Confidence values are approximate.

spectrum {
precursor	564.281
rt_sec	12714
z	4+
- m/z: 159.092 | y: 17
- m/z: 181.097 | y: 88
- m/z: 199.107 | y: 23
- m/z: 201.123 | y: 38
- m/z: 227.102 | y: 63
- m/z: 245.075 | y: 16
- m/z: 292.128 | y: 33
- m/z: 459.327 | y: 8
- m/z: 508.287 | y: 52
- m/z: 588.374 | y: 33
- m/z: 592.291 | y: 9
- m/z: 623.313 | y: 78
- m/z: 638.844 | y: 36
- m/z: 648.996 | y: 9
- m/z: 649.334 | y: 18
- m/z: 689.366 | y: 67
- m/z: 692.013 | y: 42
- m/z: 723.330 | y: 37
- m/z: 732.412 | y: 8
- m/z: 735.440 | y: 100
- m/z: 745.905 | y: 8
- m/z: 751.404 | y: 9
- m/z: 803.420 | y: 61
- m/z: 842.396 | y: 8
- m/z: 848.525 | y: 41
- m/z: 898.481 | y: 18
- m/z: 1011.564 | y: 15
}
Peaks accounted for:
508.287,y4
623.313,y5 +D
751.404,y6 +K
898.481,y7 +F
1011.564,y8 +L
638.844,y10^2 +HQ
689.366,y11^2 +T
745.905,y12^2 +I
803.420,y13^2 +D
292.128,b2 +YQ
245.075,int(ED)
Leading candidate: YQEDLDITHQLFKDFVSR (0.99)
PTMs: none; Calculated monoisotopic mass: 2253.1066 Da; Bond coverage: 10 of 17; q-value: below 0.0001; Organism: Pseudomonas putida; Neutral mass: 2253.095 Da; Stretches of unproven order: Y1-Q2, E3-L5, H9-Q10, F15-R18

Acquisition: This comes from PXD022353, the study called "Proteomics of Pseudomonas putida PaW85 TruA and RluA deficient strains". Sample from Pseudomonas putida KT2440. Recorded for this sample: strain: PaW85 (KT2440 isogenic); material: whole cells; genotype: rluA deletion; medium: M9 glucose + casamino acids; time: mid-log phase. The proteins underwent trypsin digestion. The instrument in this experiment was LTQ Orbitrap XL.